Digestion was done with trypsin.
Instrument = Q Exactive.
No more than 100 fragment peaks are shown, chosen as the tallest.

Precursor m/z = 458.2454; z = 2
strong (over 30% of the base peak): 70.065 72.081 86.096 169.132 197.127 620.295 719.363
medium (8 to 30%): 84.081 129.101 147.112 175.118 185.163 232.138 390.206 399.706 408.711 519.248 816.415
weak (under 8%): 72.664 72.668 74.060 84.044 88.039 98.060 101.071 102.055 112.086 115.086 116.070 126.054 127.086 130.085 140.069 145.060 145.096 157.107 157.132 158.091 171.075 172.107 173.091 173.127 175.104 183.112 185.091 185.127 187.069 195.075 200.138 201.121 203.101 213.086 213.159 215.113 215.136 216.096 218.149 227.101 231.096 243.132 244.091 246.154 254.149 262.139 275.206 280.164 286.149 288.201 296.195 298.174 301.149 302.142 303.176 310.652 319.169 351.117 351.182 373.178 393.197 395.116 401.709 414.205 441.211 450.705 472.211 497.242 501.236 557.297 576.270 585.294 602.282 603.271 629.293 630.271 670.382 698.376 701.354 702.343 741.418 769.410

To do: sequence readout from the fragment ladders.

The 2+ precursor ion, m/z 458.2454, has neutral mass 914.476 Da.

y ladder, read from the C-terminal end, beginning with water plus a proton (19.018):
y1 175.118: +156.100 = R
y2 232.138: +57.020 = G
y3 319.169: +87.031 = S
y4 390.206: +71.037 = A
y5 519.248: +129.042 = E
y6 620.295: +101.047 = T
y7 719.363: +99.068 = V
y8 816.415: +97.052 = P
Interval from the last y ion to the full peptide (MH+): 99.07 = V

b series, read from the N-terminus, starting from a proton (1.007):
b2 197.127: +196.120 = a gap that could be P + V
b3 296.195: +99.068 = V

Sequence matched: VPVTEASGR (theoretical mass 914.482 Da).

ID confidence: 99%
Fragment annotation:
y1 175.12
y2 232.14
y3 319.17
y4 390.21
y5 519.25
y6 620.30
y6^2 310.65
y7 719.36
y8 816.42
y8^2 408.71
b2 197.13
b3 296.20
y1-H2O 157.11
y1-NH3 158.09
y2-NH3 215.11
y3-NH3 302.14
y4-NH3 373.18
y5-H2O 501.24
y6-H2O 602.28
y6-NH3 603.27
y7-H2O 701.35
y7-NH3 702.34
y7-H2O^2 351.18
y8-H2O^2 399.71
a2 169.13
internal SG 145.06
internal VT-CO 173.13
internal VT-H2O 183.11
internal VT 201.12
internal TE-CO 203.10
internal TE-H2O 213.09
internal ASG 216.10
internal TE 231.10
internal PVT-H2O 280.16
internal PVT 298.17
P immonium 70.07
V immonium 72.08
T immonium 74.06
E-H2O immonium 84.04
E immonium 102.06
R-NH3 immonium 112.09
Probably mixed in: REEGLLAK, charge 2, m/z 458.26; its peaks: y1 147.11, y2 218.15, b2 286.15, b4 472.21, b5 585.29, b6 698.38, b7 769.41